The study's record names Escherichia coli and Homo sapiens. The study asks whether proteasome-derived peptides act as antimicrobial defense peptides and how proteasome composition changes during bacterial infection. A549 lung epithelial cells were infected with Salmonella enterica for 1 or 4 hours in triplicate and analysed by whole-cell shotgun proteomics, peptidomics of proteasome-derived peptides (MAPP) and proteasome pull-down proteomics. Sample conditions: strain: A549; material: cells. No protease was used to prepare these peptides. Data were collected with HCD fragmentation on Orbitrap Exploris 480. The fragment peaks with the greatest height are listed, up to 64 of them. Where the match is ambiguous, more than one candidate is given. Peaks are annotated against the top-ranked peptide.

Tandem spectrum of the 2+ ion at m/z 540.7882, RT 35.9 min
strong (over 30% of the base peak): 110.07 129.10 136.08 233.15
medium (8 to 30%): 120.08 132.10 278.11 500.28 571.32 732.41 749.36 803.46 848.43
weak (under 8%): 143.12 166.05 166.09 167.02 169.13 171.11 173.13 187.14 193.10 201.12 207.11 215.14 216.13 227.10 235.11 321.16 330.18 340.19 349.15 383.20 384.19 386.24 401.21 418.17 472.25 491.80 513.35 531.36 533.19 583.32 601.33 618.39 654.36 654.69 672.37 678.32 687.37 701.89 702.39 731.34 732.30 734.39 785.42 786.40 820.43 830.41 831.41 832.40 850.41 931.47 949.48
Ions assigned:
132.10	y1
136.08	immonium Y
143.12	AV-CO internal
171.11	AV internal
173.13	VT-CO internal
201.12	VT internal
207.11	YA-CO internal
215.14	y2-H2O
216.13	SK internal
233.15	y2
235.11	YA internal
278.11	b3
321.16	a4
330.18	NSK internal
349.15	b4
386.24	SKAV internal
401.21	ANSK internal
531.36	y5
618.39	y6
678.32	b7
731.34	b8-H2O
749.36	b8
803.46	y8
820.43	a9
831.41	b9-NH3
848.43	b9
931.47	b10-H2O
949.48	b10
Peptide matches:
1. GGYANSKAVTL (prob. 99%)
Chemical formula: C47H77N13O16
Backbone bonds with an ion: 8 of 10
Species: Homo sapiens
Observed mass: 1079.562 Da
Order taken from the database: G1-Y3